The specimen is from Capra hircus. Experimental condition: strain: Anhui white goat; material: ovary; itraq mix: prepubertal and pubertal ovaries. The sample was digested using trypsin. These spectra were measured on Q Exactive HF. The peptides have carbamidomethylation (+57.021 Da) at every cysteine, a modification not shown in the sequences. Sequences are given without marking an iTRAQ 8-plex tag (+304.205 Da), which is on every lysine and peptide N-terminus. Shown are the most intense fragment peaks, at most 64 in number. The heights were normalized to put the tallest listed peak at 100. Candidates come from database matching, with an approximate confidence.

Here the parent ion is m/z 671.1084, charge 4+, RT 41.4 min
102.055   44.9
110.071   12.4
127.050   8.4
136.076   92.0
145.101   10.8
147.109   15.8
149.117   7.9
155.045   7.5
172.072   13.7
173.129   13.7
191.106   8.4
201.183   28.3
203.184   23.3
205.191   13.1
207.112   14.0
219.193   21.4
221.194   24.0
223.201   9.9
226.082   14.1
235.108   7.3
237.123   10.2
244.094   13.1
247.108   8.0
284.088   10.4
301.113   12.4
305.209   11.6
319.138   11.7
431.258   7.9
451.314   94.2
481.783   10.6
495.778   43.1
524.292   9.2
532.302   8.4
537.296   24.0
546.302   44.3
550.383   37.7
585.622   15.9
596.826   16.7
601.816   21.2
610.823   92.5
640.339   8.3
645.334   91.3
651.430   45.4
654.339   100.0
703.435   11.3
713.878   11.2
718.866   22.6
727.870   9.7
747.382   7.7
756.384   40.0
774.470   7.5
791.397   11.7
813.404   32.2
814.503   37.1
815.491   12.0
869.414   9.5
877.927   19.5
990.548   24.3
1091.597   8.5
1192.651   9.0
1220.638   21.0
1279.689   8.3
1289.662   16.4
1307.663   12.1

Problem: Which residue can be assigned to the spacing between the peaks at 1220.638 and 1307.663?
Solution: The spacing of 87.025 matches serine (S), whose residue mass is 87.032.

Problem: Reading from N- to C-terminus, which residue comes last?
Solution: Lysine [K].

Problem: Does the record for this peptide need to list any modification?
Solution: Nope.

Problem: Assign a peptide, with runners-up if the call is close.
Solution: RLEASETESFGNEIYTVK
Est. probability: 0.99
Also possible: none

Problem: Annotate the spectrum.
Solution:
y1: 451.314
y2: 550.383
y3: 651.430
y4: 814.503
b3: 703.435
b4: 774.470
b5(2+): 431.258
b6: 990.548
b6(2+): 495.778
b7: 1091.597
b7(2+): 546.302
b8: 1220.638
b8(2+): 610.823
b9: 1307.663
b9(2+): 654.339
b10(2+): 727.870
b11(2+): 756.384
b12(2+): 813.404
b13(2+): 877.927
b7-H2O(2+): 537.296
b8-H2O(2+): 601.816
b9-H2O: 1289.662
b9-H2O(2+): 645.334
b10-H2O(2+): 718.866
b11-H2O(2+): 747.382
b13-NH3(2+): 869.414
a8: 1192.651
internal GN: 172.072
internal SF-CO: 207.112
internal NE-H2O: 226.082
internal SF: 235.108
internal NE: 244.094
internal GNE: 301.113
internal FGN: 319.138
imm E: 102.055
imm Y: 136.076
cleaved tag: 305.209

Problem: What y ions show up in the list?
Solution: y1, y2, y3 and y4.

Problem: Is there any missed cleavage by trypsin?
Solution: After R1; 1 in total.